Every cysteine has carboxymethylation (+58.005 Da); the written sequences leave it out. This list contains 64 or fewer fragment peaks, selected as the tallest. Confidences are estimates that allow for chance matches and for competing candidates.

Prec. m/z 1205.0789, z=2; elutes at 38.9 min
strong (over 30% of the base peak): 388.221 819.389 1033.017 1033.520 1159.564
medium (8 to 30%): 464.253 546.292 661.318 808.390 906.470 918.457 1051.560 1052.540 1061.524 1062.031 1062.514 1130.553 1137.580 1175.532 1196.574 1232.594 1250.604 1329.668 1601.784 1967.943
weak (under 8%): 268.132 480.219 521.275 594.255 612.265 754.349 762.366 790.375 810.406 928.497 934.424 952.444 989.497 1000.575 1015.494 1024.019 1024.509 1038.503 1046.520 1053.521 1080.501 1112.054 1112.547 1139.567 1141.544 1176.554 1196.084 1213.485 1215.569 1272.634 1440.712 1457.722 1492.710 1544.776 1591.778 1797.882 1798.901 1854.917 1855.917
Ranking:
1. GETGPP[Oxidation]GPVGSQGLP[Oxidation]GAVGTDGTP[Oxidation]GAK, 70%
2. GETGP[Oxidation]PGPVGSQGLP[Oxidation]GAVGTDGTP[Oxidation]GAK, 5%
3. another sequence or form, 25%
The doubt is over which residue is modified.
Observed mass: 2408.143 Da
Labelled peaks (first sequence):
268.132: internal GPP[Oxidation]
388.221: y4
464.253: internal PP[Oxidation]GPV
521.275: internal PP[Oxidation]GPVG
546.292: y6
594.255: b7-H2O
612.265: b7
661.318: y7
762.366: y8
790.375: b9-H2O
808.390: b9
819.389: y9
918.457: y10
934.424: b11-H2O
952.444: b11
989.497: y11
1024.019: y23-H2O++
1024.509: y23-NH3++
1033.017: y23++
1033.520: y23++ isotope
1046.520: y12
1061.524: y24++
1062.031: y24++ isotope
1080.501: b12
1112.054: y25++
1112.547: y25++ isotope
1141.544: y13-H2O
1159.564: y13
1196.084: prec-H2O++
1196.574: prec-NH3++
1232.594: b14-H2O
1250.604: b14
1272.634: y14
1329.668: y15
1440.712: y16-NH3
1457.722: y16
1544.776: y17
1601.784: y18
1854.917: y21
1855.917: y21 isotope

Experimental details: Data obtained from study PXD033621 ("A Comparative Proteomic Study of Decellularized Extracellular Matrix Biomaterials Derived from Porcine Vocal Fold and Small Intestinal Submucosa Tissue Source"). Source organism: Sus scrofa. The digestion used trypsin. Spectra were acquired on Orbitrap Fusion.